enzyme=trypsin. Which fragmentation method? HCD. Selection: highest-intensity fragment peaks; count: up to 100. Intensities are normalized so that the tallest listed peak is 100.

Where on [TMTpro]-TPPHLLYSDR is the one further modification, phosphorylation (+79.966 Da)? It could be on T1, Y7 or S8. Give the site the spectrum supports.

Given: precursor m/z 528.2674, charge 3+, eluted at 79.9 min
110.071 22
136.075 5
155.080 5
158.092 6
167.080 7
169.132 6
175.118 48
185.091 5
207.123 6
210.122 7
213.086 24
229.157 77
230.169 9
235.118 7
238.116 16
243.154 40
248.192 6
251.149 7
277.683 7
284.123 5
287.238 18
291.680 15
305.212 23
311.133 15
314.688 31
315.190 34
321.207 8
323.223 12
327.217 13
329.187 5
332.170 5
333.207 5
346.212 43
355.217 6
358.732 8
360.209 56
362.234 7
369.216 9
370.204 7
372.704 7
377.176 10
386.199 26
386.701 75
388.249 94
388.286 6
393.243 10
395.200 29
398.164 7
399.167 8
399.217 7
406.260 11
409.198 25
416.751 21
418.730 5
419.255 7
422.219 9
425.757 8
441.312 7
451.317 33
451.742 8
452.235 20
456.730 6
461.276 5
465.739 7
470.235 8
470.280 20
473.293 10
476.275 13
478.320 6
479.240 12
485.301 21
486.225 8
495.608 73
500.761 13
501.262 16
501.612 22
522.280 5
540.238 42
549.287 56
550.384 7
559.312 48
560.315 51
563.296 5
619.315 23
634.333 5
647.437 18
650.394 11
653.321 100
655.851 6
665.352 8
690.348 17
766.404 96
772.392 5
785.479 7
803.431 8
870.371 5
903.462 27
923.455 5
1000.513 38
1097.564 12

The modification sits at T1, so the peptide is [TMTpro]-T[Phospho]PPHLLYSDR. Judged by y9^2+ at 549.287, y5 at 653.321 and y6 at 766.404, the fit is to T1 and not to Y7. Ion evidence (y9^2+ at 549.287, y5 at 653.321 and y6 at 766.404) fits T1, not S8.

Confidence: confident
Labelled peaks: y1 = 175.12, y3 = 377.18, y4 = 540.24, y5 = 653.32, y6 = 766.40, y7 = 903.46, y7^2+ = 452.24, y8 = 1000.51, y8^2+ = 500.76, y9 = 1097.56, y9^2+ = 549.29, b1 = 486.23, b4^2+ = 409.20, b5^2+ = 465.74, b6^2+ = 522.28, y1-NH3 = 158.09, b2-H3PO4 = 485.30, b4-H3PO4^2+ = 360.21, b5-H3PO4^2+ = 416.75, b5-H2O^2+ = 456.73, b6-H3PO4^2+ = 473.29, b9-H3PO4^2+ = 655.85, prec-H3PO4^3+ = 495.61, PPH internal = 332.17, immonium H = 110.07, immonium Y = 136.08, whole tag = 305.21, y8^2+ M+1 = 501.26